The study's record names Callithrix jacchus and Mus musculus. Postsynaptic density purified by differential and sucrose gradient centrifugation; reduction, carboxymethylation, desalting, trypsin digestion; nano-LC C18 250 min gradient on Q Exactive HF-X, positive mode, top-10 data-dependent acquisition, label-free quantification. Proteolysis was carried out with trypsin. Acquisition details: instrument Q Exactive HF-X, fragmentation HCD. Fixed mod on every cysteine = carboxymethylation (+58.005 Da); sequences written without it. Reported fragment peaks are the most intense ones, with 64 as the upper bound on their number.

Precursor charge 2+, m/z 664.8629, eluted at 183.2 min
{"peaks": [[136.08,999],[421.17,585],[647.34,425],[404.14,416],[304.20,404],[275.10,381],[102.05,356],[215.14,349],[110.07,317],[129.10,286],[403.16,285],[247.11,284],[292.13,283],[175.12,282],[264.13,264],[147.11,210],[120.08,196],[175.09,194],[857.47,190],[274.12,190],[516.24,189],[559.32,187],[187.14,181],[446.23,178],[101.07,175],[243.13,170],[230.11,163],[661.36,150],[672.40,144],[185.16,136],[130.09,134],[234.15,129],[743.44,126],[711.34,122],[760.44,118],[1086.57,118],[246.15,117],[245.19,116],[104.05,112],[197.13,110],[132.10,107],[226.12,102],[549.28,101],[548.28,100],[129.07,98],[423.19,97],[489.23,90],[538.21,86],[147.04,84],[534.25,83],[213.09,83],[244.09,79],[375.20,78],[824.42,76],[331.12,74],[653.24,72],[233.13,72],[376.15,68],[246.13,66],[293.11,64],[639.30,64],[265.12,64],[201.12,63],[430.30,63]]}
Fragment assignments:
m/z 175.12: y1 +R
m/z 246.15: y2 +A
m/z 375.20: y3 +E
m/z 446.23: y4 +A
m/z 559.32: y5 +L
m/z 672.40: y6 +L
m/z 743.44: y7 +A
m/z 857.47: y8 +N
m/z 1086.57: y10 +TQ
m/z 243.13: b2 +EI
m/z 639.30: b6-H2O
m/z 102.05: a1
m/z 215.14: a2
m/z 101.07: imm Q
ID: EITQNALLAEAR
Probability correct: 99%
Modifications: none
Elemental formula: C56H97N17O20
Monoisotopic mass: 1327.7096 Da
Matched intensity: 22%
Backbone bonds with an ion: 9 of 11
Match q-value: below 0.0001
Taxon: Callithrix jacchus
Observed mass: 1327.711 Da